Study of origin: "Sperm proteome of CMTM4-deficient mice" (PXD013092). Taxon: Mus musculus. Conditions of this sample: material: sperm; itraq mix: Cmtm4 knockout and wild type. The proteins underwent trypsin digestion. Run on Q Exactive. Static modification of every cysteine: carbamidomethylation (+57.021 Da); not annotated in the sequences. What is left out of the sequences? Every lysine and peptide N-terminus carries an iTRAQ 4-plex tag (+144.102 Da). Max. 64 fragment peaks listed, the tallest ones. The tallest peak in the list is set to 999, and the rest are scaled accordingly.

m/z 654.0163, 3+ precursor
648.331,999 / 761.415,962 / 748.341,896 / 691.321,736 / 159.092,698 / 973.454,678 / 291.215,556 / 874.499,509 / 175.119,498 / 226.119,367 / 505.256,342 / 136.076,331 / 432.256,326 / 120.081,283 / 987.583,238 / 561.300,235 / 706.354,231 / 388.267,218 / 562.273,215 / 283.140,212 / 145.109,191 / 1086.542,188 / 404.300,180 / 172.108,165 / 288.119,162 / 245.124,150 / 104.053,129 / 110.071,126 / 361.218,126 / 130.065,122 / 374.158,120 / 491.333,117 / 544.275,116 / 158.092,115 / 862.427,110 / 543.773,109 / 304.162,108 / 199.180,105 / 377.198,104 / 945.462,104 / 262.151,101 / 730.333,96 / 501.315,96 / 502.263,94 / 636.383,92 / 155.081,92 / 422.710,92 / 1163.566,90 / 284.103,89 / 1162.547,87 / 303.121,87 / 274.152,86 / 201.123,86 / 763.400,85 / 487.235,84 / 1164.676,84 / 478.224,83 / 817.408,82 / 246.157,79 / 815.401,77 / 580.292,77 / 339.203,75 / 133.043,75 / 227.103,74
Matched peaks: y_1 +R = 175.119, y_2 +S = 262.151, y_3 +V = 361.218, y_4 +A = 432.256, y_5 +E = 561.300, y_6 +S = 648.331, y_7 +L = 761.415, y_8 +L = 874.499, y_9 +L = 987.583, b_1 +T = 246.157, b_2 +M = 377.198, b_3 +Q = 505.256, b_4 +G = 562.273, b_5 +E = 691.321, b_6 +G = 748.341, b_8 +PQ = 973.454, b_9 +L = 1086.542, y_1-NH3 = 158.092, y_2-NH3 = 245.124, y_3-H2O++ = 172.108, b_6-H2O = 730.333, a_8 = 945.462, int GP = 155.081, int LS = 201.123, int PQ = 226.119, int GPQ = 283.140, int SEA = 288.119, int PQL = 339.203, imm. M = 104.053, cleaved tag = 145.109
Call: TMQGEGPQLLLSEAVSR - 0.99
Formula: C80[13C]3H142N23[15N]O28S
Mass error: +2.7 ppm
Explained intensity: 64%
Backbone bonds with an ion: 15 of 16
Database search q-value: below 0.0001
Protein: Large proline-rich protein BAG6 (Bag6, Q9Z1R2)
Location: 1075-1091
Organism: Mus musculus
Observed mass: 1959.027 Da
Order not fixed by the main ion series: P7-Q8